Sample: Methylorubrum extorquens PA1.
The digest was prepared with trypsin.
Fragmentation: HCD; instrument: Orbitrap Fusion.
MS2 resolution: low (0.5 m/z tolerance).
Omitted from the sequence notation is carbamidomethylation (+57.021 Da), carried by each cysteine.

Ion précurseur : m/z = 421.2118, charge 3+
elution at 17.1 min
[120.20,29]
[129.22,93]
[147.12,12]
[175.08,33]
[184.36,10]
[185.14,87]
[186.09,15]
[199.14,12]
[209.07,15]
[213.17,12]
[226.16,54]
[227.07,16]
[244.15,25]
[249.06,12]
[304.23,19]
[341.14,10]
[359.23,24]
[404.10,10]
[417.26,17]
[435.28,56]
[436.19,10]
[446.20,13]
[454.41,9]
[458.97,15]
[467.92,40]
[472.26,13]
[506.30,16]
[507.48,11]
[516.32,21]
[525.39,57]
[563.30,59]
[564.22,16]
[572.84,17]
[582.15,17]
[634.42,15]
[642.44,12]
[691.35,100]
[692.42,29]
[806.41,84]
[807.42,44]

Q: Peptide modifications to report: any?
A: Nope.

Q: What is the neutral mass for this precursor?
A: That works out to 1260.614 Da: (m/z − 1.00728) × 3.

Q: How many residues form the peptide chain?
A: Peptide length = 12 residues.

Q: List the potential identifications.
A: {"VIDKDGAGAMER": 0.99}

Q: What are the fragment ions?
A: {"y1": 175.08, "a2": 185.14, "b2": 213.17, "y2": 304.23, "y8++": 404.10, "y3-H2O": 417.26, "y3": 435.28, "y3 iso1": 436.19, "y9-H2O++": 458.97, "y9++": 467.92, "y4": 506.30, "y10-H2O++": 516.32, "y10++": 525.39, "y5": 563.30, "y5 iso1": 564.22, "y11-H2O++": 572.84, "y11++": 582.15, "y6": 634.42, "y7": 691.35, "y7 iso1": 692.42, "y8": 806.41, "y8 iso1": 807.42}